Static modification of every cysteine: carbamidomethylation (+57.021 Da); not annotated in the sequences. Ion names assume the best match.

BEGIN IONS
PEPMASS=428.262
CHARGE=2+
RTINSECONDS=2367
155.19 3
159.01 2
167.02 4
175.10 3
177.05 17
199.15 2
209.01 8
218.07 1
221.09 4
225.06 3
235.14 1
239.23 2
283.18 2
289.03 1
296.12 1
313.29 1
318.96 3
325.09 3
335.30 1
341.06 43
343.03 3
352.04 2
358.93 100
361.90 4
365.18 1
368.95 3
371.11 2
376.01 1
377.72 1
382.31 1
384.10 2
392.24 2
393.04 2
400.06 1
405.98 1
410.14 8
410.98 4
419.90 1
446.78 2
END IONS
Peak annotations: 175.10 [y1 +R], 358.93 [y3 +PS], 341.06 [b3 +[+42.0106]-GKL]
Peptide call: [+42.0106]-GKLRPSR
Conf.: 40%

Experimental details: The study cultivates the Antarctic nanohaloarchaeon Candidatus Nanohaloarchaeum antarcticus and shows it depends on the haloarchaeal host Halorubrum lacusprofundi. Proteomics of an enrichment co-culture rich in the nanohaloarchaeon assessed its metabolic pathways and the very large SPEARE protein. Protein from one culture was separated by gel electrophoresis into molecular-weight slices, and each slice was analysed. Sample conditions: run type: fraction series; organism: Candidatus Nanohaloarchaeum antarcticus with Halorubrum lacusprofundi (enrichment co-culture); material: cells (whole cell protein extract); extract: SDS-PAGE gel slice, in-gel trypsin digest; fraction: gel slice 95-175 kDa. The digesting enzyme was trypsin. Spectra were acquired on Orbitrap Fusion Lumos. Fragment m/z values are accurate only to about 0.5.